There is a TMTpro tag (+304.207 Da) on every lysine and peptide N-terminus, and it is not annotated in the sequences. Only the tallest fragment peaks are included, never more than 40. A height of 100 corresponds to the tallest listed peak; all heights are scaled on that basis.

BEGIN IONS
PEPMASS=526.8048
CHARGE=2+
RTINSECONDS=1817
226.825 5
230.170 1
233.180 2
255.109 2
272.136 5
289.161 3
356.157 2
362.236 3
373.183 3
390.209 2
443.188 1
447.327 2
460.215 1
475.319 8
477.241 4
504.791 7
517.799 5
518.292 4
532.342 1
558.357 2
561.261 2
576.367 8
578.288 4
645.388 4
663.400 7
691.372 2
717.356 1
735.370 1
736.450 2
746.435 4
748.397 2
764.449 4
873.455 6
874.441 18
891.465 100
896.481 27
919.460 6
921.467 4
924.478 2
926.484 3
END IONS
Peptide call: GLTSTNR - near certain, 99%
Molecular formula: C37[13C]7H78N12[15N]2O15
Calculated monoisotopic mass: 1051.5947 Da
Backbone bonds with an ion: 5 of 6
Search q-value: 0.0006
Residues the ladder does not order: N6-R7
Interpreted peaks: 576.37 (b3), 475.32 (b2), 663.40 (b4), 272.14 (y2-NH3), 517.80 (prec-H2O++), 764.45 (b5), 578.29 (y5), 518.29 (prec-NH3++), 645.39 (b4-H2O), 746.44 (b5-H2O), 477.24 (y4), 362.24 (b1), 373.18 (y3-NH3), 289.16 (y2), 447.33 (a2), 390.21 (y3), 691.37 (y6), 736.45 (a5), 558.36 (b3-H2O), 561.26 (y5-NH3), 460.22 (y4-NH3)

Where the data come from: Digestion was done with trypsin. Measurements were performed with Orbitrap Fusion Lumos as the instrument.